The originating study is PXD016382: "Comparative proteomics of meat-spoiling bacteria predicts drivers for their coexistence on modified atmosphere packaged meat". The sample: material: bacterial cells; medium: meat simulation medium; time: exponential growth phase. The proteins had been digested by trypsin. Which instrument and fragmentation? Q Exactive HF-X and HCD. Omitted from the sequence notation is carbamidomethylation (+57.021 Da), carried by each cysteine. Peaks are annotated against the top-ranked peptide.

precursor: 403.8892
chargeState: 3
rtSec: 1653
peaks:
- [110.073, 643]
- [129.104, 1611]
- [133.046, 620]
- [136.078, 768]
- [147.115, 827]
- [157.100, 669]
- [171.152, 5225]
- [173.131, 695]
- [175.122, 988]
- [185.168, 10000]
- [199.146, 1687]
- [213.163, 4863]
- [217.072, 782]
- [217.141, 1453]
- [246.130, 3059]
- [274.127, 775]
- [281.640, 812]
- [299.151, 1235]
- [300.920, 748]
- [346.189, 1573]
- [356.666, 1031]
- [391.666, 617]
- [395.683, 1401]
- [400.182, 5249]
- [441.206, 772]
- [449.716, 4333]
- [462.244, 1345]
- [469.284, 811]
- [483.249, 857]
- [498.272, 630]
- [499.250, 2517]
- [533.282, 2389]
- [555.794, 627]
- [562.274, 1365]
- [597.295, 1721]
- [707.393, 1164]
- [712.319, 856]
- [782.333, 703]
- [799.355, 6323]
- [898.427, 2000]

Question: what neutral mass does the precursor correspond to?
With 1.00728 as the proton mass, (m/z − 1.00728) × 3 = 1208.646 Da.

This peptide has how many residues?
11 residues long.

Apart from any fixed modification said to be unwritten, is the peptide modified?
No, none to report.

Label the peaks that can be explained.
175.122 (y_1 +R), 346.189 (y_3 +GN), 483.249 (y_4 +H), 597.295 (y_5 +N), 299.151 (y_5++), 712.319 (y_6 +D), 356.666 (y_6++), 799.355 (y_7 +S), 400.182 (y_7++), 898.427 (y_8 +V), 449.716 (y_8++), 499.250 (y_9++ +V), 555.794 (y_10++ +L), 213.163 (b_2 +VL), 782.333 (y_7-NH3), 391.666 (y_7-NH3++), 441.206 (y_8-NH3++), 185.168 (a_2), 171.152 (internal-VV-CO), 199.146 (internal-VV), 110.073 (imm(H))

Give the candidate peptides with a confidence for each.
VLVVSDNHGNR
Chance of being right: 0.99
Alternative assignments: none in contention

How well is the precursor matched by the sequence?
The computed m/z is 403.8827; the error is therefore +16.2 ppm.

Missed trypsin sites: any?
There are none.

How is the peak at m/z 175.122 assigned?
m/z 175.122: y_1, the last residue (R), charge 1+.